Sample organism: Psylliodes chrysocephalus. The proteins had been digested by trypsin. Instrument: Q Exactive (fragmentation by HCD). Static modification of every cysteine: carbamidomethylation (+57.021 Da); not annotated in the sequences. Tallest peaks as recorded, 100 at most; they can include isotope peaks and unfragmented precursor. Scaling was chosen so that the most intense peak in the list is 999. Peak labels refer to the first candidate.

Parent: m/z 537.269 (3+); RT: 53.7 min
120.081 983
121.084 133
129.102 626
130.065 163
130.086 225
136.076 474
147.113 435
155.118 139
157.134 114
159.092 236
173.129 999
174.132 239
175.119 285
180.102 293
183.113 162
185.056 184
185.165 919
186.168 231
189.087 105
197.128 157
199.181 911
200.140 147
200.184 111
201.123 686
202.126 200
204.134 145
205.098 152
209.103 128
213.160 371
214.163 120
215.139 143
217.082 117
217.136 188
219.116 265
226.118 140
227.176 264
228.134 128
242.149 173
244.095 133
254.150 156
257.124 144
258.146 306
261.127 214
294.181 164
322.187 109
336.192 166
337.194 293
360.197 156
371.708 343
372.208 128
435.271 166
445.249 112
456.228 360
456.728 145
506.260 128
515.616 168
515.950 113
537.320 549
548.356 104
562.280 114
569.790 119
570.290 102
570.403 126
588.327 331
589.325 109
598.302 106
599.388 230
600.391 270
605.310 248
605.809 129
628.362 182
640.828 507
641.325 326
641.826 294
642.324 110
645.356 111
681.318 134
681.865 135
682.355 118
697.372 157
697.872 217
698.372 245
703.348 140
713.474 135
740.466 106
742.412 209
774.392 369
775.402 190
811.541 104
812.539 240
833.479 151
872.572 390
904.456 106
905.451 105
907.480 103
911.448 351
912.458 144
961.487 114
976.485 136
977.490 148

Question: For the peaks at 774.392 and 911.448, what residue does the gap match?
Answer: The match is histidine (H): gap 137.056, residue mass 137.059.

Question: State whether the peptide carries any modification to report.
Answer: Modifications to report: none.

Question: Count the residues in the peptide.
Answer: Peptide length = 14 residues.

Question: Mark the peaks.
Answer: 640.828: y11^2 | 136.076: immonium Y | 774.392: y6 | 456.228: y7^2 | 911.448: y7 | 588.327: y4 | 641.325: y11^2 isotope | 641.826: y11^2 2nd isotope | 175.119: y1 | 605.310: y10^2 | 698.372: y12^2 2nd isotope | 697.872: y12^2 isotope | 775.402: y6 isotope | 697.372: y12^2 | 456.728: y7^2 isotope | 912.458: y7 isotope | 703.348: y5 | 605.809: y10^2 isotope | 569.790: y9^2 | 217.082: b2 | 642.324: y11^2 3rd isotope | 589.325: y4 isotope | 189.087: a2 | 570.290: y9^2 isotope

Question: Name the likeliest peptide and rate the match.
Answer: SEIAANIHADHLYR (0.90)

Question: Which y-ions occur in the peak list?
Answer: y1, y4, y5, y6, y7, y9, y10, y11 and y12.